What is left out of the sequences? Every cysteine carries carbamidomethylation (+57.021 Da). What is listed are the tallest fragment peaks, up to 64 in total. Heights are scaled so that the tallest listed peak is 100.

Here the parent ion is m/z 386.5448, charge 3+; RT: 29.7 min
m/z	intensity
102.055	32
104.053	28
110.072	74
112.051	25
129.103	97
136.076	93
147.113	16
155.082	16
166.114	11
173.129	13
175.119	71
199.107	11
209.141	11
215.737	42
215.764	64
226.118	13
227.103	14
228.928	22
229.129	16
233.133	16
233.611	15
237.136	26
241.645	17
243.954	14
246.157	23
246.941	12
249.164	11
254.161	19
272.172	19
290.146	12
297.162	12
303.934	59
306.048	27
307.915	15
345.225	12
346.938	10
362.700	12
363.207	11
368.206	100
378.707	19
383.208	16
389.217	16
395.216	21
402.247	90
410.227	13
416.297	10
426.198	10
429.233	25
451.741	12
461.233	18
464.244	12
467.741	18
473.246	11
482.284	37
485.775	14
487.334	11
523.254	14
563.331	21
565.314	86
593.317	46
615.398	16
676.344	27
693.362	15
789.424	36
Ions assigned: Imm-Y 136.08 | y1 175.12 | y2-NH3 229.13 | b5++ 233.13 | b2-NH3 237.14 | y2 246.16 | b2 254.16 | b6++ 297.16 | y3 345.23 | b4 368.21 | y4 402.25 | y5 565.31 | b6 593.32 | y6-NH3 676.34 | y6 693.36
Call: RPGGPQYGVAR [very strong, 99%]
PTMs: none
Elemental formula: C50H80N18O14
Bonds covered: 8 of 10
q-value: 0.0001
Species: Mus musculus
Order not shown by the fragments: R1-P2

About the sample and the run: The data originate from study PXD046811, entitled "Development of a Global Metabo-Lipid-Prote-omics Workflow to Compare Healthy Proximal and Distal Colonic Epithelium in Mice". Derived from Mus musculus. Sample conditions: genotype: wild type; health: healthy. The proteins had been digested by trypsin. Spectra were recorded on Q Exactive HF-X using HCD fragmentation.